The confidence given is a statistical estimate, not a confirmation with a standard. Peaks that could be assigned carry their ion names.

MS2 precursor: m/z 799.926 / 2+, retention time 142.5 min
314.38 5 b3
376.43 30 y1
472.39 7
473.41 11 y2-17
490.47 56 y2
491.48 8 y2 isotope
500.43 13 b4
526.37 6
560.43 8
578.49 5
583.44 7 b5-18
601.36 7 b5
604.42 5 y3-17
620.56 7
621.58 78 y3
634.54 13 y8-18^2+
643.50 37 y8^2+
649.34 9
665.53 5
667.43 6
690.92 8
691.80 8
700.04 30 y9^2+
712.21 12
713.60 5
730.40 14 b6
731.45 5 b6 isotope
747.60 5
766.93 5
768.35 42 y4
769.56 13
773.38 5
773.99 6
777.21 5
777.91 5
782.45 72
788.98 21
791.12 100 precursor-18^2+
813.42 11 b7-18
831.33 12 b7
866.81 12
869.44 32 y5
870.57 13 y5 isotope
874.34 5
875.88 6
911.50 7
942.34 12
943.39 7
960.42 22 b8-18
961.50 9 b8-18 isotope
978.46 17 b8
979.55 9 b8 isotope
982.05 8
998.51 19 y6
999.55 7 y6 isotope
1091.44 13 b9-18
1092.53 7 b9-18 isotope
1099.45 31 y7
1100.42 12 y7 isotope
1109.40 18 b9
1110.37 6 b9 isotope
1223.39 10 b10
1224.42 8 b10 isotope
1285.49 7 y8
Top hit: SLLWTETFMNK[TMT6plex] - firm, 99%
Chemical formula: C71[13C]4H116N15[15N]O20S
Intensity explained: 72%
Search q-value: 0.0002
Protein match: Integrin alpha-V (Itgav, P43406)
Residues: 927-937
Species: Mus musculus
Neutral mass: 1597.837 Da

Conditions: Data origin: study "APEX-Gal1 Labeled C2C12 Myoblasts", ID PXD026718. The analysed material came from Mus musculus. The study looks for cell-surface interaction partners of the glycan binding protein galectin-1 in mouse myoblasts, since these interactions influence myogenic differentiation. A proximity labeling (APEX) galectin-1 construct biotinylated nearby proteins, which were enriched on streptavidin and quantified by TMT-multiplexed LC-MS/MS. Recorded for this sample: strain: C2C12; material: myoblast cells; treatment: APEX-galectin-1 proximity labeling; extract: streptavidin enrichment of biotinylated proteins. Digestion of the proteins employed trypsin. Tandem mass spectra were obtained on Orbitrap Fusion by means of CID fragmentation. Fragments were measured at unit resolution, so match them within 0.5 m/z.